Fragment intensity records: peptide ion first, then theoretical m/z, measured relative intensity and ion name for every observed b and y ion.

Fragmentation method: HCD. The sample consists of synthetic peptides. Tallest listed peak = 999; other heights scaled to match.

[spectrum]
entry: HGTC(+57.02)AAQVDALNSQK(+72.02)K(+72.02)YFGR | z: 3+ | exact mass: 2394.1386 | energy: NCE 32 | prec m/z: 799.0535
# MZ	Rel. Int.	ion
175.12	960	y1
195.09	57	b2
232.14	899	y2
379.21	690	y3
471.76	45	y6++
535.79	55	y7++
542.27	999	y4
562.76	39	b11++
619.78	88	b12++
727.33	23	b14++
728.38	68	y11++
742.39	540	y5
825.37	154	b8
942.50	626	y6
1070.56	472	y7
1111.02	62	b19++
1157.59	626	y8
1271.64	696	y9
1455.76	73	y11
1669.85	119	y13

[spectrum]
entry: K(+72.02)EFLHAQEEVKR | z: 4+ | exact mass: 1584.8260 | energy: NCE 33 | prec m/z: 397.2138
# MZ	Rel. Int.	ion
175.12	999	y1
201.64	174	y3++
243.13	98	b5+++
303.21	319	y2
330.17	119	b2
332.85	112	y8+++
402.28	292	y3
430.24	91	y7++
477.23	179	b3
498.76	240	y8++
531.32	129	y4
660.37	191	y5
788.43	150	y6
859.46	217	y7

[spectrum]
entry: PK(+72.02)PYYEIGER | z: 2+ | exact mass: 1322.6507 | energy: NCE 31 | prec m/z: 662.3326
# MZ	Rel. Int.	ion
175.12	94	y1
298.18	435	b2
304.16	5	y2
361.18	22	b5++
361.18	22	y3
395.23	1	b3
465.22	1	y7++
474.27	53	y4
482.24	1	b7++
513.75	55	y8++
558.29	5	b4
603.31	32	y5
613.81	68	y9++
721.36	1	b5
766.37	57	y6
929.44	53	y7
963.48	2	b7
1020.50	1	b8
1026.49	999	y8
1226.61	24	y9

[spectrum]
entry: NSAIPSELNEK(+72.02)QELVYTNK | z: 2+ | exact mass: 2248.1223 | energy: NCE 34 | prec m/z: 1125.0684
# MZ	Rel. Int.	ion
147.11	56	y1
202.08	959	b2
261.16	110	y2
273.12	999	b3
362.20	184	y3
386.20	92	b4
525.27	310	y4
624.34	59	y5
737.42	61	y6
866.46	45	y7
994.52	67	y8
1194.64	77	y9
1323.68	45	y10
1437.72	95	y11
1863.93	115	y15

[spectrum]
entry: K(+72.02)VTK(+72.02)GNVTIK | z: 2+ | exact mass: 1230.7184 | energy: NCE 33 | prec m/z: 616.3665
# MZ	Rel. Int.	ion
147.11	497	y1
260.20	96	y2
300.19	213	b2
361.24	172	y3
401.24	122	b3
460.31	75	y4
466.77	78	y8++
543.31	36	b9++
574.36	35	y5
631.38	327	y6
831.49	214	y7
932.54	999	y8
1031.61	157	y9

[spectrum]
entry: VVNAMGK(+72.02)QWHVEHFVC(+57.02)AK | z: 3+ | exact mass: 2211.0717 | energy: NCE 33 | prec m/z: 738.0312
# MZ	Rel. Int.	ion
147.11	500	y1
199.14	999	b2
218.15	295	y2
313.19	755	b3
384.22	314	b4
726.36	70	b12++
849.41	241	y13++
868.42	70	b14++
890.42	74	y7
1451.71	116	b12

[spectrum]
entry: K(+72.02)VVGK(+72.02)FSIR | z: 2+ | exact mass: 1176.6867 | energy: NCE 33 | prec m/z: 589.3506
# MZ	Rel. Int.	ion
175.12	103	y1
288.20	26	y2
300.19	184	b2
375.24	44	y3
399.26	52	b3
439.76	9	y7++
456.28	8	b4
522.30	85	y4
722.42	39	y5
779.44	435	y6
803.47	15	b6
878.51	999	y7
977.58	154	y8

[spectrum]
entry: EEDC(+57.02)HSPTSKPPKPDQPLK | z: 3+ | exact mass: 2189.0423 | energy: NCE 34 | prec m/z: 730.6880
# MZ	Rel. Int.	ion
147.11	402	y1
357.25	249	y3
461.77	141	y8++
485.31	147	y4
510.30	999	y9++
634.76	92	b11++
697.39	360	y6
716.91	117	y13++
758.24	464	b6
760.43	95	y14++
828.96	139	y15++
922.54	408	y8
956.34	138	b8
1019.59	816	y9
1171.47	214	b10

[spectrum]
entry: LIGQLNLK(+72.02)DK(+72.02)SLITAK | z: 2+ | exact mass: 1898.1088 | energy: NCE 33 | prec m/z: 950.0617
# MZ	Rel. Int.	ion
147.11	999	y1
218.15	410	y2
227.18	933	b2
284.20	309	b3
319.20	968	y3
412.26	490	b4
432.28	345	y4
525.34	270	b5
545.37	303	y5
832.51	340	y7
947.54	537	y8
1147.66	441	y9
1374.78	305	y11

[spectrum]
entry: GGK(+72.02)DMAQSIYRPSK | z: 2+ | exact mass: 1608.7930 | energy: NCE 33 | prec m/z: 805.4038
# MZ	Rel. Int.	ion
147.11	172	y1
234.14	54	y2
315.17	624	b3
331.20	321	y3
430.19	562	b4
487.30	300	y4
561.23	77	b5
632.27	203	b6
650.36	483	y5
748.38	91	y12++
763.45	214	y6
850.48	978	y7
978.54	832	y8
1049.57	999	y9
1180.61	470	y10
1279.61	302	b11
1295.64	782	y11

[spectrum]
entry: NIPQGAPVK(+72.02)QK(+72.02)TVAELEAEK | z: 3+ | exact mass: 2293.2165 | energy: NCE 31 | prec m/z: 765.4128
# MZ	Rel. Int.	ion
147.11	449	y1
228.13	513	b2
276.16	107	y2
295.16	35	y5++
325.19	325	b3
347.19	250	y3
395.20	82	y7++
453.25	85	b4
476.24	218	y4
510.27	192	b5
553.30	104	b10++
581.30	284	b6
589.32	312	y5
653.36	67	b11++
659.35	72	y11++
718.36	354	y6
753.42	45	b13++
759.41	142	y12++
777.43	47	b8
788.94	42	b14++
789.40	999	y7
853.46	42	b15++
857.47	271	y14++
888.47	612	y8
892.99	62	y15++
910.00	24	b16++
921.50	43	y16++
977.54	207	b9
985.53	71	y17++
989.51	733	y9
1034.05	357	y18++
1090.59	76	y19++
1105.60	63	b10
1189.63	166	y10
1305.72	27	b11
1317.69	202	y11
1406.76	10	b12
1517.81	18	y12
1705.91	34	b15
1713.93	89	y14